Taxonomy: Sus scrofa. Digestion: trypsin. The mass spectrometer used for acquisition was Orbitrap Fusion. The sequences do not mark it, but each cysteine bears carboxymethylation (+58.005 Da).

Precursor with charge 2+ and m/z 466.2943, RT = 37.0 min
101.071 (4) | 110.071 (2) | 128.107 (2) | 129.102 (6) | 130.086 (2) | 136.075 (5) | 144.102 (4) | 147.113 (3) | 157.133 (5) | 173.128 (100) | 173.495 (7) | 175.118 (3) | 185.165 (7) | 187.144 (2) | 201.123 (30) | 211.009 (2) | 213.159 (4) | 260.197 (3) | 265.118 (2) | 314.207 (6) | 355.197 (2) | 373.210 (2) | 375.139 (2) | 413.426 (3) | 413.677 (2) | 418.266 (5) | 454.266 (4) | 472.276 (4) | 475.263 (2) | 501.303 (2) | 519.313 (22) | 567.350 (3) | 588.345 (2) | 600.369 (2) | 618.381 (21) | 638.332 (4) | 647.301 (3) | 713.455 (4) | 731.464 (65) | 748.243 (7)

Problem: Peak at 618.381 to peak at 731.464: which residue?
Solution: The separation is 113.083, consistent with leucine or isoleucine (L/I) at residue mass 113.084.

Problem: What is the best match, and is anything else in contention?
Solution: TVLVTGTIK
Est. probability: 0.99

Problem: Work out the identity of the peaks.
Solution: 147.113 = y1 | 260.197 = y2 | 418.266 = y4 | 519.313 = y5 | 618.381 = y6 | 731.464 = y7 | 201.123 = b2 | 314.207 = b3 | 129.102 = y1-18 | 130.086 = y1-17 | 501.303 = y5-18 | 600.369 = y6-18 | 713.455 = y7-18 | 173.128 = a2 | 185.165 = VL-28 internal | 213.159 = VL internal | 373.210 = TGTI internal